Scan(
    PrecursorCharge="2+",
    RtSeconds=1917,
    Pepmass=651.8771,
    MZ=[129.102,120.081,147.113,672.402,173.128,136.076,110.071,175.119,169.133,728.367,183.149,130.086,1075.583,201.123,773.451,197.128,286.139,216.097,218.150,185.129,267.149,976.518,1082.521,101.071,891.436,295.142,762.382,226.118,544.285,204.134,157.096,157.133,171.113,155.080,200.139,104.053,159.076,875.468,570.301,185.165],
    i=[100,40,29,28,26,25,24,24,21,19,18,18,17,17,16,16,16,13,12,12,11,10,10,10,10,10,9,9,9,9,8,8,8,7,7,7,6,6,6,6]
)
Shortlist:
1) TVDGIHIIHLGK [0.90]
Explained intensity: 34%
Cleavages seen: 3 of 11
Measured neutral mass: 1301.740 Da
Order not fixed by the main ion series: T1-V2, D3-L10
Assigned peaks: 110.071 (imm H), 129.102 (y1-H2O), 130.086 (y1-NH3), 147.113 (y1), 173.128 (a2), 201.123 (b2), 204.134 (y2)

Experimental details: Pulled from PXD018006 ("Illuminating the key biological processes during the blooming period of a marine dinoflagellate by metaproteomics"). Taxon: Prorocentrum donghaiense. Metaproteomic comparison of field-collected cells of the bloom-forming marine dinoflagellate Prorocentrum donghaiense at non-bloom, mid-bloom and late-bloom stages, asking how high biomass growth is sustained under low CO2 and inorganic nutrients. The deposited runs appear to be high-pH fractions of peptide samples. Sample conditions: material: cells (field phytoplankton); setting: coastal sea, dinoflagellate bloom area; extract: tryptic peptides, high-pH reversed-phase fraction. Protein digestion was performed with trypsin. Instrument used: Q Exactive HF. Fragmentation used: HCD.